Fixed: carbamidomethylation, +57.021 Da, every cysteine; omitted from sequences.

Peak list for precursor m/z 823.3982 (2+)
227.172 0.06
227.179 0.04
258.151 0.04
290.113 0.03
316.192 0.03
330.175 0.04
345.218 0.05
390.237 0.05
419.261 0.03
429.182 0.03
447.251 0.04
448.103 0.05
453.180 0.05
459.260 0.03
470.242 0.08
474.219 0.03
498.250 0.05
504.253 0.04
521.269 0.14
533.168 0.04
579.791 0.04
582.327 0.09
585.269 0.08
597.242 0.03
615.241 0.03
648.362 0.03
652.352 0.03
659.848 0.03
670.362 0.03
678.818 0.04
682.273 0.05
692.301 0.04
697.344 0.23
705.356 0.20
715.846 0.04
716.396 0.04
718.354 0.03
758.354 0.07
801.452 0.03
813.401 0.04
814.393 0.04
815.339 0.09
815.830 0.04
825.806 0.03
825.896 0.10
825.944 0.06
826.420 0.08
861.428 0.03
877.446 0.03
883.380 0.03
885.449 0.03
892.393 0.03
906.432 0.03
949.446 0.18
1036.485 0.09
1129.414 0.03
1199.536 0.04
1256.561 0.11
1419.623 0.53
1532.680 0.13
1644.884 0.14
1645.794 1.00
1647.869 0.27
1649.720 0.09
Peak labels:
521.27	y(4)
705.36	y(6)
949.45	y(8)
1036.49	y(9)
1199.54	y(10)
1256.56	y(11)
1419.62	y(12)
1532.68	y(13)
227.17	b(2)
390.24	b(3)
697.34	b(6)
504.25	y(4)-NH3
885.45	y(8)-CH4SO
758.35	y(13)-NH3²⁺
877.45	b(8)-CH4SO
814.39	precursor-H2O²⁺
1645.79	precursor
429.18	int. SPM[+15.9949]P
Likeliest peptide: ILYGYSPM[+15.9949]PSPYNK 99%
Chemical formula: C77H112N16O22S; Intensity explained: 56%; Bond coverage: 8 of 13; Source protein: Alanine racemase (Amuc_1850, B2UN53); Taxon: Akkermansia muciniphila; Stretches of unproven order: P7-M8, P9-S10, P11-K14

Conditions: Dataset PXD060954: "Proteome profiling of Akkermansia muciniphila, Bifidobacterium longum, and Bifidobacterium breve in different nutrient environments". Sample from Akkermansia muciniphila ATCC BAA-835. Experimental condition: strain: ATCC BAA-835; treatment: monoculture; medium: BHI base medium; material: cell pellet; time: 24 h. The peptides result from digestion with trypsin. The data come from timsTOF Pro.